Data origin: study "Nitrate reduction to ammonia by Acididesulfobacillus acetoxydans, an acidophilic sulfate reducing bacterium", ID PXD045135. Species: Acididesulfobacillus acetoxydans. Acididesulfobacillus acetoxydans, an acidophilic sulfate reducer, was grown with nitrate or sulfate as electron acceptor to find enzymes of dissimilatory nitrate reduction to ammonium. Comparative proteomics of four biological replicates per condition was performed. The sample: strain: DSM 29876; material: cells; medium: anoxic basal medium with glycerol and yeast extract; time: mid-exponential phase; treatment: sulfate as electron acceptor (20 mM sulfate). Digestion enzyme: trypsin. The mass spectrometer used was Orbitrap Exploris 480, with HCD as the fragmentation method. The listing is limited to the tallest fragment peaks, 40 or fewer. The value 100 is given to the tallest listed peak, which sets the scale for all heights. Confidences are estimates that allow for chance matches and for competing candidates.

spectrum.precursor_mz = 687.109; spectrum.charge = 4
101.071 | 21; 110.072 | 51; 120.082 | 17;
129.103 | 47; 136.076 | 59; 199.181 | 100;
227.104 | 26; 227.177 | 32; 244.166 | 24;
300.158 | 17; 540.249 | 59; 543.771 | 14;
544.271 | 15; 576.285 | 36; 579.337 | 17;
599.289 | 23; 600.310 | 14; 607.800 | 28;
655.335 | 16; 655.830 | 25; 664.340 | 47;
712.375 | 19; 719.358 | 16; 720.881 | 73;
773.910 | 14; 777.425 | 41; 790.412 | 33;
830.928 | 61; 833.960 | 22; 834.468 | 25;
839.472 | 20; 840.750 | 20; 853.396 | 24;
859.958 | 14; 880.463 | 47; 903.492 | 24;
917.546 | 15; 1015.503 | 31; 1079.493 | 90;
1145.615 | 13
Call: LIQGGETKEYLAHLIPEGGYNAM(ox)PK (0.90)
PTMs: oxidation on M23
Chemical formula: C123H193N31O38S
Backbone bonds with an ion: 7 of 24
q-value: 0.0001
Source protein: Protein FixC (DEACI_2543, A0A8S0VXG4)
Residues: 267-291
Precursor neutral mass: 2744.407 Da
Residues whose order the peaks leave open: Q3-H13, P16-E17, G18-Y20, N21-M23, P24-K25
Peak annotations:
  199.181 a2
  1079.493 y10
  720.881 b13^2
  136.076 imm Y
  540.249 y10^2
  110.072 imm H
  129.103 y1-H2O
  777.425 b14^2
  576.285 y5
  227.177 b2
  1015.503 y18-NH3^2
  227.104 int PE
  834.468 b15^2 isotope
  853.396 y8
  244.166 y2
  833.960 b15^2
  101.071 imm Q
  712.375 b13-NH3^2